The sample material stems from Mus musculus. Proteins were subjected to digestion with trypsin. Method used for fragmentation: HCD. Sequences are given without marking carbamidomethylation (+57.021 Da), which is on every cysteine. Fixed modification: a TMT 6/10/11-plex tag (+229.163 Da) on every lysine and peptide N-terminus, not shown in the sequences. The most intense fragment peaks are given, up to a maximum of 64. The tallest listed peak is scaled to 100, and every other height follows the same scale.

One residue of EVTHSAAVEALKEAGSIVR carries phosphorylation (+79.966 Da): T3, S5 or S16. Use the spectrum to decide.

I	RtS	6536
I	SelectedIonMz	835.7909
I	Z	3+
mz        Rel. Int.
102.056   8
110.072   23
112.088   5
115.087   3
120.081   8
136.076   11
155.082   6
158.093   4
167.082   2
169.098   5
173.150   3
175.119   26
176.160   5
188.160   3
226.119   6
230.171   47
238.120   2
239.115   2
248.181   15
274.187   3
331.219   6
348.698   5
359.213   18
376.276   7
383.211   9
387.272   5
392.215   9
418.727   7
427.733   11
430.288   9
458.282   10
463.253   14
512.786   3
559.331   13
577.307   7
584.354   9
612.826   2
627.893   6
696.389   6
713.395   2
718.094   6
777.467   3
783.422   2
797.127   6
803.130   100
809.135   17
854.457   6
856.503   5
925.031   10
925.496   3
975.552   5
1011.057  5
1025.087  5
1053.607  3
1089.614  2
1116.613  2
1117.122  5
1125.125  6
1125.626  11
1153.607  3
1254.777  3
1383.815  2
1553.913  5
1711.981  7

The modification is assigned to S16: EVTHSAAVEALKEAGS(ph)IVR. b5++ at 392.215, b6++ at 427.733 and b7++ at 463.253 can be matched with the modification on S16, but not with it on S5. Placement on S16 fits b6++ at 427.733, b7++ at 463.253 and b3 at 559.331; placement on T3 does not.

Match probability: 99%
Ion assignments:
175.119,y1 +R
274.187,y2 +V
387.272,y3 +I
359.213,b1 +E
458.282,b2 +V
559.331,b3 +T
696.389,b4 +H
348.698,b4++
783.422,b5 +S
392.215,b5++
854.457,b6 +A
427.733,b6++
925.496,b7 +A
463.253,b7++
512.786,b8++ +V
1153.607,b9 +E
577.307,b9++
612.826,b10++ +A
158.093,y1-NH3
584.354,y6-H3PO4
713.395,y7-H3PO4
1254.777,y10-H3PO4
627.893,y10-H3PO4++
1383.815,y11-H3PO4
1553.913,y13-H3PO4
777.467,y13-H3PO4++
1711.981,y15-H3PO4
856.503,y15-H3PO4++
925.031,y16-H3PO4++
975.552,y17-H3PO4++
1025.087,y18-H3PO4++
383.211,b5-H2O++
418.727,b6-H2O++
1011.057,b16-H3PO4++
331.219,a1
430.288,a2
803.130,precursor-H3PO4+++
239.115,TH internal
102.056,immonium E
110.072,immonium H
112.088,immonium R-NH3
230.171,intact tag